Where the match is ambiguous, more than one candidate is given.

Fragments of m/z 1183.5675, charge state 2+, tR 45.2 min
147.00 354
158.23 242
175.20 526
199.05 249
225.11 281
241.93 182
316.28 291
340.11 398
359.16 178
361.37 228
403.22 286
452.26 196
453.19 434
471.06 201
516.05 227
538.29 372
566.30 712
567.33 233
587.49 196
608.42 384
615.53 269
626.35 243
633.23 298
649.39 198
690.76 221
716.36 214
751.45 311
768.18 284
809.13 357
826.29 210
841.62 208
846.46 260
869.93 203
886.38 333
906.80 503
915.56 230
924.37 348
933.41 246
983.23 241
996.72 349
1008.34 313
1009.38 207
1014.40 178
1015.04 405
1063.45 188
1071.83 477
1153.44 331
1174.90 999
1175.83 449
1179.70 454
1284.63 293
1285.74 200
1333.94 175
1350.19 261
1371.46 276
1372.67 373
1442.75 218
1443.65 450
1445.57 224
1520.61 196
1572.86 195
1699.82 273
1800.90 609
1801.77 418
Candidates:
1) HSDLITKEASFEYLQNEGER (prob. 99%)
Mods: none
Formula: C102H156N28O37
Precursor error: +0.8 ppm
Bond coverage: 12 of 19
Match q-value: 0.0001
Residues the ladder does not order: H1-S2, K7-E8, Y13-E17, G18-E19
Peak identities: y1-17 = 158.23, y1 = 175.20, b2 = 225.11, b3 = 340.11, y3 = 361.37, b4 = 453.19, a5 = 538.29, b5 = 566.30, b5 isotope = 567.33, b11(2+) = 615.53, b6-18 = 649.39, y14-18(2+) = 841.62, b8 = 924.37, y8 = 1008.34, y8 isotope = 1009.38, y17(2+) = 1014.40, y18(2+) = 1071.83, precursor-18(2+) = 1174.90, y10 = 1284.63, y10 isotope = 1285.74, y11 = 1371.46, y12 = 1442.75, y14 = 1699.82, y15 = 1800.90, y15 isotope = 1801.77

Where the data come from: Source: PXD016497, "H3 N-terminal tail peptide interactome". Sample: Xenopus laevis. Sample conditions: material: egg extract; extract: biotinylated H3.3 N-terminal tail peptide pull-down, streptavidin beads. Protease used: trypsin. Instrument and fragmentation method: Orbitrap Fusion, HCD. MS2 resolution: low (0.5 m/z tolerance).